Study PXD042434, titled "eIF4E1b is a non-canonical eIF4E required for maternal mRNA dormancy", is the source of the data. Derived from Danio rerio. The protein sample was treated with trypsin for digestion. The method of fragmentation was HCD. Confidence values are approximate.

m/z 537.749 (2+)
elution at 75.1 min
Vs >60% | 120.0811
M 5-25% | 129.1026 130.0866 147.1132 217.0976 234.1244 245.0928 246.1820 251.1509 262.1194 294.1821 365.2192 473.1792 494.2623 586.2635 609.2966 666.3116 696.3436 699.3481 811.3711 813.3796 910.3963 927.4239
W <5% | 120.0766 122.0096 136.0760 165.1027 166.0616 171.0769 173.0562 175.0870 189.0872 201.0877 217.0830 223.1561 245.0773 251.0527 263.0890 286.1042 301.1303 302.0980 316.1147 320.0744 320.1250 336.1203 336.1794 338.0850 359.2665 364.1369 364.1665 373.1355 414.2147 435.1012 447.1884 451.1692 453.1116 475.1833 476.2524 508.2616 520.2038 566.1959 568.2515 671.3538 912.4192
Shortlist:
1. FNFGDEAFK (confident)
Formula: C51H67N11O15
Backbone bonds with an ion: 7 of 8
Protein's organism: Danio rerio
Stretches of unproven order: G4-D5
Peak annotations:
ion	m/z
immonium F	120.0811
y1-H2O+	129.1026
y1-NH3+	130.0866
y1+	147.1132
int. GD	173.0562
int. EA	201.0877
int. DE-CO	217.0830
a2+	234.1244
int. DE	245.0773
b2-NH3+	245.0928
b2+	262.1194
y2+	294.1821
int. GDE	302.0980
int. DEA	316.1147
int. FGD	320.1250
y3+	365.2192
int. GDEA	373.1355
y4-H2O+	476.2524
y4+	494.2623
y6+	666.3116
y7+	813.3796
y8-NH3+	910.3963
y8+	927.4239